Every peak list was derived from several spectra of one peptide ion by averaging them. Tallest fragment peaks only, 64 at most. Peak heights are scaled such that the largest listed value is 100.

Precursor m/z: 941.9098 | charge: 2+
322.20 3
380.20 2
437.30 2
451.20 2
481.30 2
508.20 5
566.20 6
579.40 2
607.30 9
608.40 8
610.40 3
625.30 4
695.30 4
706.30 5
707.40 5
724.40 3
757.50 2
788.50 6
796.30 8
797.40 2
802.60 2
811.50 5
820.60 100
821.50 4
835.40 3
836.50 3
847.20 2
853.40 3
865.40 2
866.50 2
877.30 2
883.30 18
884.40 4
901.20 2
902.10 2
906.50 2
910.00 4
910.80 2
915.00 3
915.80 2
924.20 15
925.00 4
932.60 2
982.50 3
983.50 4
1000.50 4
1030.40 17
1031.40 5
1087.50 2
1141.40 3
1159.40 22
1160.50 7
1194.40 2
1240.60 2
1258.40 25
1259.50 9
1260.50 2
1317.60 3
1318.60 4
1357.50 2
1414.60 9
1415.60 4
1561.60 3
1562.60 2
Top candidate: ENPGAGVVEFSTEEDM[+15.9949]R
Probability correct: 99%
Theoretical neutral mass: 1881.8051 Da; Matched intensity: 75%; Bonds covered: 12 of 16; Residues whose order the peaks leave open: E1-N2, P3-A5, M16-R17
Peak annotations: 322.20 [y2]; 437.30 [y3]; 566.20 [y4]; 695.30 [y5]; 796.30 [y6]; 883.30 [y7]; 1030.40 [y8]; 1159.40 [y9]; 1258.40 [y10]; 1357.50 [y11]; 1414.60 [y12]; 820.60 [y15 2+]; 625.30 [b7]; 724.40 [b8]; 853.40 [b9]; 1000.50 [b10]; 1087.50 [b11]; 1317.60 [b13]; 1561.60 [b15]; 1141.40 [y9-H2O]; 380.20 [b4-H2O]; 451.20 [b5-H2O]; 508.20 [b6-H2O]; 607.30 [b7-H2O]; 706.30 [b8-H2O]; 707.40 [b8-NH3]; 835.40 [b9-H2O]; 982.50 [b10-H2O]; 983.50 [b10-NH3]; 797.40 [y6 M+1]; 884.40 [y7 M+1]; 1031.40 [y8 M+1]; 1259.50 [y10 M+1]; 1415.60 [y12 M+1]; 1562.60 [b15 M+1]

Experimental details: This sample is of Schizosaccharomyces pombe origin. Dissociation method: CID. Expect fragment mass errors of up to 0.5 m/z.